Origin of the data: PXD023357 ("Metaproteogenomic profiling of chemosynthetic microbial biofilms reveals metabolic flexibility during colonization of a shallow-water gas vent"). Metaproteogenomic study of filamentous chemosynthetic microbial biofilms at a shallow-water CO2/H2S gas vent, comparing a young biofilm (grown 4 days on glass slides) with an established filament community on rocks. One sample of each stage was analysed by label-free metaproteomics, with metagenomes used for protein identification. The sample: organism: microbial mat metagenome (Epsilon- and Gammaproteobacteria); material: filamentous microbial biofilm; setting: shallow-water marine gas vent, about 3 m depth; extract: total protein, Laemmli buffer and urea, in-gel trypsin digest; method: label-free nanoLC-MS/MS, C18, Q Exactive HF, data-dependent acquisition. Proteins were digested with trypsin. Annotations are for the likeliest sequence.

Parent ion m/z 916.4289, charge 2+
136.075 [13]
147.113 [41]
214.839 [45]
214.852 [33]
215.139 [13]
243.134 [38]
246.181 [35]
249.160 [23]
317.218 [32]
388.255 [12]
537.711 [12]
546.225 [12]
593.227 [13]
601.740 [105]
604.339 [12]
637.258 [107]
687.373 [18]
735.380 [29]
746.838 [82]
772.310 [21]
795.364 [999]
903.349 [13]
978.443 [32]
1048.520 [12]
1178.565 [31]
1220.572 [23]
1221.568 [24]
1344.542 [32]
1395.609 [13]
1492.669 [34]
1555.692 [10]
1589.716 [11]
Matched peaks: 147.11 (y1 +K), 246.18 (y2 +V), 317.22 (y3 +A), 388.26 (y4 +A), 687.37 (y7 +GNQ), 978.44 (y9 +C[+57.0215]M), 1178.57 (y11 +SL), 1395.61 (y13 +GC[+57.0215]), 1492.67 (y14 +P), 746.84 (y14^2), 1589.72 (y15 +P), 795.36 (y15^2), 243.13 (b2 +IE), 215.14 (a2)
Shortlist:
  IEPPGC[+57.0215]SLC[+57.0215]MGNQAAVK, near certain, 99%
Matched intensity: 72%
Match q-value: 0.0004
Measured neutral mass: 1830.843 Da